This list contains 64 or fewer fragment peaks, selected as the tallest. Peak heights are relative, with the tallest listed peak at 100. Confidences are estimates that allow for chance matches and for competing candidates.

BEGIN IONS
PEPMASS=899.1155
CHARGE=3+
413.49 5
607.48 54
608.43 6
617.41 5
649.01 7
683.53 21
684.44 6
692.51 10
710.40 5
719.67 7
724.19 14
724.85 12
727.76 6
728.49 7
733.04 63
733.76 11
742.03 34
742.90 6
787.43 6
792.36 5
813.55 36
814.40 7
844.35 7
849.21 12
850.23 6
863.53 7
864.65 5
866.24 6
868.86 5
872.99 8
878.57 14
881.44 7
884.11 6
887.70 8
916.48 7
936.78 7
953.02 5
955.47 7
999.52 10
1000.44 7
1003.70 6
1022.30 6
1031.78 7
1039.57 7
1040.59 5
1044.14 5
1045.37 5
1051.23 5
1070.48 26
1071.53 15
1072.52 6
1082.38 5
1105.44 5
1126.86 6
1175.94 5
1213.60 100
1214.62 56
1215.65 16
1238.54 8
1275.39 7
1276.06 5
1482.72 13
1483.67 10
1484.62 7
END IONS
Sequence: SDVFHLNWAPESVPAEEAVEDLLK
Confidence: fairly confident, 90%
PTMs: none
Formula: C122H183N29O40
Precursor mass error: +2.6 ppm
Explained intensity: 61%
Observed mass: 2694.325 Da
Order not fixed by the main ion series: S1-W8, P10-S12, P14-E16, A18-V19, E20-K24
Fragment assignments:
mz,ion
607.48,y11++
617.41,y5
683.53,b12-H2O++
692.51,b12++
733.04,b13-H2O++
742.03,b13++
787.43,y7
813.55,y15++
849.21,y16++
881.44,b16-H2O++
916.48,y8
999.52,b8
1000.44,b8 M+1
1070.48,b9
1071.53,b9 M+1
1213.60,y11
1214.62,y11 M+1
1482.72,b13
1483.67,b13 M+1

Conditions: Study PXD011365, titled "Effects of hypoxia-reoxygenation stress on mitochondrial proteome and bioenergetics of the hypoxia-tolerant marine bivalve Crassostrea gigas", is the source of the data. Species of origin: Magallana gigas. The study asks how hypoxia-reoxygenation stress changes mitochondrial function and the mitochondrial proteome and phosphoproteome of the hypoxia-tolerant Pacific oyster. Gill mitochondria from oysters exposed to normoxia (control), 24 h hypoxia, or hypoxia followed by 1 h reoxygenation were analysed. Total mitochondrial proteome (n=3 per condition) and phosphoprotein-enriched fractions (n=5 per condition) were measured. Recorded for this sample: material: gill mitochondria; extract: phosphoprotein-enriched mitochondrial proteins. Digested with trypsin. MS2 resolution: low (0.5 m/z tolerance).